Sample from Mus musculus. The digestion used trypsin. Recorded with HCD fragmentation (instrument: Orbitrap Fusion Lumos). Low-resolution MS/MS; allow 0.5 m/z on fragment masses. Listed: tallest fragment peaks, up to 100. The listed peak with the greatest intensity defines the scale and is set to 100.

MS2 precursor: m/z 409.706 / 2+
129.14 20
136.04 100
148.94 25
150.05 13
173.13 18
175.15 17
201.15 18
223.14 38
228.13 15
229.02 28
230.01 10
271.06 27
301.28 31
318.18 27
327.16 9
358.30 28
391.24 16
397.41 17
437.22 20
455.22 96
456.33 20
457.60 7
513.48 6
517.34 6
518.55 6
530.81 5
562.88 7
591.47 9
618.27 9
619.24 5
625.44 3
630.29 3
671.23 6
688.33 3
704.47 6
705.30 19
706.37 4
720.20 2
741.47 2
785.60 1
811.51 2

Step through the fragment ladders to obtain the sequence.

Precursor (2+) at m/z 409.706: neutral mass 817.397 Da.

Beginning at water plus a proton (19.018), read the y ions from the C-terminus:
y 301.28: +282.26 = a stretch of undetermined residues
y 358.30: +57.02 = G
y 455.22: +96.92 = P
y 618.27: +163.05 = Y
y 705.30: +87.03 = S
Going from the last y ion to the whole peptide (MH+): 113.10 = tentatively L/I

Result: (113.10 Da)SYPG(282.26 Da), incomplete where a mass is shown.

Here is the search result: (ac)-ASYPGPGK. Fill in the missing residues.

(ac)-A accounts for the 113.10 gap (calc. 113.048).
PGK accounts for the 282.26 gap (calc. 282.169).
Calculated mass 817.397 Da; observed 817.397 Da.

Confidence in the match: 99%
Peak identities:
* 301.28 = y(3)
* 358.30 = y(4)
* 455.22 = y(5)
* 228.13 = y(5)^2+
* 618.27 = y(6)
* 705.30 = y(7)
* 201.15 = b(2)
* 129.14 = y(1)-H2O
* 688.33 = y(7)-NH3
* 173.13 = a(2)
* 136.04 = Y immonium
* 456.33 = y(5) isotope
* 706.37 = y(7) isotope